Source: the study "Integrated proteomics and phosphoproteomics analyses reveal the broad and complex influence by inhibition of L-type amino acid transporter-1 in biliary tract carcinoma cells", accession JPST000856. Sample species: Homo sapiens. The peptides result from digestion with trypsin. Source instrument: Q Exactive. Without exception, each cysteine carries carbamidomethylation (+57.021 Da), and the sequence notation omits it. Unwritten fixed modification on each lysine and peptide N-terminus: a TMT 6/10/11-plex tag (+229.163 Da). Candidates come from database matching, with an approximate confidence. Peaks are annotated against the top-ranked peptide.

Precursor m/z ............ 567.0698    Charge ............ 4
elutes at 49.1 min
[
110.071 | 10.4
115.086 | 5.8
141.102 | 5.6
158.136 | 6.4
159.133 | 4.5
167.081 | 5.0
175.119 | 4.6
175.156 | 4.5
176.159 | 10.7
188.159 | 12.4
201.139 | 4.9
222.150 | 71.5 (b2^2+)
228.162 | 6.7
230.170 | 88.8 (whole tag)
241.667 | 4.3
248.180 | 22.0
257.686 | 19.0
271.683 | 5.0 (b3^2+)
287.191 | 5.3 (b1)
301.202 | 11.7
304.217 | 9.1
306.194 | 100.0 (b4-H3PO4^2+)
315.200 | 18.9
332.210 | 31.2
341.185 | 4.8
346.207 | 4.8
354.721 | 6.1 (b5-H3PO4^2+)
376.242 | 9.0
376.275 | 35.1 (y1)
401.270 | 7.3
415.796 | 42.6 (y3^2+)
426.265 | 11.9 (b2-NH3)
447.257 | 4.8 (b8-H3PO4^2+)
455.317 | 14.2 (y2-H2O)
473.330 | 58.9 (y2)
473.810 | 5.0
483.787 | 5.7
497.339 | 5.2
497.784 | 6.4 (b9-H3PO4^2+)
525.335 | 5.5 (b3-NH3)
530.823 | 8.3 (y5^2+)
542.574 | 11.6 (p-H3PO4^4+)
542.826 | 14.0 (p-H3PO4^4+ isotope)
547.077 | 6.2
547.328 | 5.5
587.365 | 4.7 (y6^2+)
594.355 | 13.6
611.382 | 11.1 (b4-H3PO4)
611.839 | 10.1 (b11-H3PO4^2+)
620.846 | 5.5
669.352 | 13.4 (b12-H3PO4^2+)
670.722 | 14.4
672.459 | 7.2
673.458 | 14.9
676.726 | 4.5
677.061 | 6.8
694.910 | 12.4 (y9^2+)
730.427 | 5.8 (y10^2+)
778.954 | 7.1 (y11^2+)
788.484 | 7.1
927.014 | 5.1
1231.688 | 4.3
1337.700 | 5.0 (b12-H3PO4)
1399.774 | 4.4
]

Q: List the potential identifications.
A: GRVS[+79.9663]PAGGTLDDKPK [99%]

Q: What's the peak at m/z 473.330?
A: What appears at m/z 473.330 is y2, namely the last 2 residues (PK), charge 1+.